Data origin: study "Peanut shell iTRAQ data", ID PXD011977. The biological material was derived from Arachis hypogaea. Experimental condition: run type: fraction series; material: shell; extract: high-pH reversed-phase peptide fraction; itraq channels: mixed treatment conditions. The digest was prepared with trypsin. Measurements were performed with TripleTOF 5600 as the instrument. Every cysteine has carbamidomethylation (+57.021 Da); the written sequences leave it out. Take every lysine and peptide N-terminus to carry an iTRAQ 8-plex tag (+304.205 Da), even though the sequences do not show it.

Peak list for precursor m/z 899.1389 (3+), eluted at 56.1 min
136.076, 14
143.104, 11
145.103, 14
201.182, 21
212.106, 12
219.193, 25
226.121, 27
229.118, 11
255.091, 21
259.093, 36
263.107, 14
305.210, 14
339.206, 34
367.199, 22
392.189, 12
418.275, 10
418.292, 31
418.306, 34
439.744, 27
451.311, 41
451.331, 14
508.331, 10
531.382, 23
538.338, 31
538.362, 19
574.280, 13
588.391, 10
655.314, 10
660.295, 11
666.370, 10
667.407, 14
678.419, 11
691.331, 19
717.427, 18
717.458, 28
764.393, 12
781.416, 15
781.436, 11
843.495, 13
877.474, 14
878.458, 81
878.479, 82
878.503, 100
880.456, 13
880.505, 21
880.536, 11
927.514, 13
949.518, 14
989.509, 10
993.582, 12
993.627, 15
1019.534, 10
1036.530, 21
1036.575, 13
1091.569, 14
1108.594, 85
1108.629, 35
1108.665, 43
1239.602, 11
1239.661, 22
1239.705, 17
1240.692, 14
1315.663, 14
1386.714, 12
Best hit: ILGEYLDMFDASSAPNESK (0.99)
Modified residues: only the fixed ones
Calculated mass: 2694.3672 Da
Backbone bonds with an ion: 15 of 18
Peak annotations: 451.311 is y1 | 538.338 is y2 | 781.436 is y4 | 878.479 is y5 | 439.744 is y5++ | 949.518 is y6 | 1036.575 is y7 | 655.314 is y10++ | 418.292 is b1 | 531.382 is b2 | 588.391 is b3 | 717.458 is b4 | 880.505 is b5 | 993.582 is b6 | 1108.629 is b7 | 1239.661 is b8 | 1386.714 is b9 | 764.393 is y4-NH3 | 1019.534 is y7-NH3 | 136.076 is Imm-Y | 305.210 is intact tag